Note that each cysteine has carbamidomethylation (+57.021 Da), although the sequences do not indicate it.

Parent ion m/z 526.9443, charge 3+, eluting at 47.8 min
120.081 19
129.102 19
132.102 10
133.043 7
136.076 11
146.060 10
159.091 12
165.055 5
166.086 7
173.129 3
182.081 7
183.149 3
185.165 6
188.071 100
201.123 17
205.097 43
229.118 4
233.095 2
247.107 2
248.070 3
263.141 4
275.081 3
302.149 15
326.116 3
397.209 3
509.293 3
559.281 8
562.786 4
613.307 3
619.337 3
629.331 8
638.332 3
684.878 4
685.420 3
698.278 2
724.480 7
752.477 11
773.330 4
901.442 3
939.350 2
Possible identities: {"DLKTKVSCLETVW": "90%"}
Formula: C70H115N17O22S
Theoretical neutral mass: 1577.8123 Da
Error: -0.8 ppm
Order not fixed by the main ion series: D1-L2, K3-V6, S7-T11
Fragment assignments:
133.043  immonium C(cam)
159.091  immonium W
201.123  a(2)
205.097  y(1)
229.118  b(2)
629.331  y(5)-H2O
638.332  b(11)++
685.420  b(6)

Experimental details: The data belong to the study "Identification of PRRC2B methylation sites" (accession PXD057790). Source species: Homo sapiens. The sample: strain: HEK 293T; extract: chymotrypsin digest. The protein sample was treated with chymotrypsin for digestion. Fragmentation was carried out by HCD, with Q Exactive as the instrument.